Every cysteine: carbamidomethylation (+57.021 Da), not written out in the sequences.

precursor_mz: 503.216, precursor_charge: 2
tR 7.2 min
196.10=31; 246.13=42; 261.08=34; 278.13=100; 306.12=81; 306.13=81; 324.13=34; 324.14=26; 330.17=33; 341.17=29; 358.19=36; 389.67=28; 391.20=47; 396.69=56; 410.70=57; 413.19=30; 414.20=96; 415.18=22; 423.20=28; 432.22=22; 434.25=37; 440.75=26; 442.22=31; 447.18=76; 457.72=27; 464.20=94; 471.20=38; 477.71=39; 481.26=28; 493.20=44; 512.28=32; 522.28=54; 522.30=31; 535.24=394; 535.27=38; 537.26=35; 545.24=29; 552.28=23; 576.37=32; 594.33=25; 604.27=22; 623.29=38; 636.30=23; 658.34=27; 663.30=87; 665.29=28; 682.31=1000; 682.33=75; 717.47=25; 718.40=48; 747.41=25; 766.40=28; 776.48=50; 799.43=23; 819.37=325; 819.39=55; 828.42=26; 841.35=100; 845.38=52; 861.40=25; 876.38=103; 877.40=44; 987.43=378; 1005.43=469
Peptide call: EGHFAREC (very high)
Modifications: only the fixed ones; Elemental formula: C41H60N14O14S; Bonds covered: 6 of 7; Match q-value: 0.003; Precursor neutral mass: 1004.417 Da
Assignments: 306.12: b3-H2O+, 324.13: b3+, 414.20: b7++, 447.18: y3-NH3+, 464.20: y3+, 471.20: b4+, 512.28: internal HFAR, 535.24: y4+, 665.29: y5-NH3+, 682.31: y5+, 819.37: y6+, 876.38: y7+, 1005.43: precursor+

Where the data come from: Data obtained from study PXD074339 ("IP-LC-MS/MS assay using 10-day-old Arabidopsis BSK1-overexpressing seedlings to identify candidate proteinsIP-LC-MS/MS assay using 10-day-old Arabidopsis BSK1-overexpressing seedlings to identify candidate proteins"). Species: Arabidopsis thaliana. Sample conditions: material: seedlings; time: 10 days; extract: anti-GFP immunoprecipitation. Digestion of the proteins employed trypsin. Instrument used: timsTOF Pro. Fragmentation used: CID.